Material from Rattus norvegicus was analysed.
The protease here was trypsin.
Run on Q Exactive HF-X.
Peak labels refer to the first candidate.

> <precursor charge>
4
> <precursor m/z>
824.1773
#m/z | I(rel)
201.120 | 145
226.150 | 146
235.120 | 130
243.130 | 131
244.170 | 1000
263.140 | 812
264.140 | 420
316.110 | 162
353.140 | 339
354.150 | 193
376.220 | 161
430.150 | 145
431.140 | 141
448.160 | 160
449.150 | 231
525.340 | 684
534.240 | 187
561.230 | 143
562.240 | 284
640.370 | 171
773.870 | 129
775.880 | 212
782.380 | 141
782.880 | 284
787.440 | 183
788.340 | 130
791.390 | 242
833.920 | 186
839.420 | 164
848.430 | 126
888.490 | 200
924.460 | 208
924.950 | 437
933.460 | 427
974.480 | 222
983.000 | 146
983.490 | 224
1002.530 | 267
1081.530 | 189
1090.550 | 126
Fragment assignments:
244.170 y2 +PK
525.340 y5 +PAL
640.370 y6 +D
787.440 y7 +F
888.490 y8 +T
1002.530 y9 +N
791.390 b15 2+
933.460 b19 2+
983.000 b20 2+ +V
782.380 b15-H2O 2+
782.880 b15-NH3 2+
839.420 b16-NH3 2+
924.460 b19-H2O 2+
924.950 b19-NH3 2+
974.480 b20-NH3 2+
1081.530 b22-NH3 2+
235.120 internal-PH
Candidate: QAPHLEEPHVGLESGIGGGVVDLNTFDPALPK
Assignment confidence: fairly high
Modified residues: none
Chemical formula: C147H229N39O47
Calculated mass: 3292.6728 Da
Error: +2.2 ppm
From protein: Oxaloacetate tautomerase Fahd2a, mitochondrial (Fahd2a, B2RYW9)
Residues: 33-64
Measured neutral mass: 3292.680 Da